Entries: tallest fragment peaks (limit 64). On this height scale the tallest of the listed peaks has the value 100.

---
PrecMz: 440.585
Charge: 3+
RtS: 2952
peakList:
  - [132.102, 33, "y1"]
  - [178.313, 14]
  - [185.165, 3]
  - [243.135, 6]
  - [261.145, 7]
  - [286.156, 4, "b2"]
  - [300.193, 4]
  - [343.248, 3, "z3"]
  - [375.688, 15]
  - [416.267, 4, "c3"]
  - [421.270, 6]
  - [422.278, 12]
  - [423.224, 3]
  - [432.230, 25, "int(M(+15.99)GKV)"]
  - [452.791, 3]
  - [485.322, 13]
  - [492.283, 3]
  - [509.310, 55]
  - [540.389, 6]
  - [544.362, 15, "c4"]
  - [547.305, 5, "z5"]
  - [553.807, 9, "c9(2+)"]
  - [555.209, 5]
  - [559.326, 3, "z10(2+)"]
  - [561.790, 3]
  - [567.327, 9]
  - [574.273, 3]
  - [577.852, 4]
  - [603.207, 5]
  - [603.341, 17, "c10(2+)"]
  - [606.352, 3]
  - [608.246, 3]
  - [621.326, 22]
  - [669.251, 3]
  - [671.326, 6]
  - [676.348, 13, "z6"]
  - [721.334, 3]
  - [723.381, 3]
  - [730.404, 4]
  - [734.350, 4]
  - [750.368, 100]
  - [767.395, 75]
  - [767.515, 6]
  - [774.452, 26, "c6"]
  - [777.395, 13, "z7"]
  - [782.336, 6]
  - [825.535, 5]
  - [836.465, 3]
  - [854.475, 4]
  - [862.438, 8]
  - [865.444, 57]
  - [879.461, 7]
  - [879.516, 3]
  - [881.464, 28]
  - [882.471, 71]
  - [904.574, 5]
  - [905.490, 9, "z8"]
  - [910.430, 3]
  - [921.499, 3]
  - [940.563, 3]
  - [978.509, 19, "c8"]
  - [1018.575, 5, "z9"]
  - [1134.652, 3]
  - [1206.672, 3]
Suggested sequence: WVIKTEM(+15.99)GKVL
How sure: 99%
Modifications: oxidation on M7
Formula: C61H102N14O16S
Calculated mass: 1318.7319 Da
Bond coverage: 9 of 10
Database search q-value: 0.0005
Precursor neutral mass: 1318.733 Da

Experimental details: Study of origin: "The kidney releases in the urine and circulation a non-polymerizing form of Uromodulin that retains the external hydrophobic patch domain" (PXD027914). In terms of species, the sample is from Homo sapiens. The digest was prepared with chymotrypsin. Fragmentation was done with EThcD.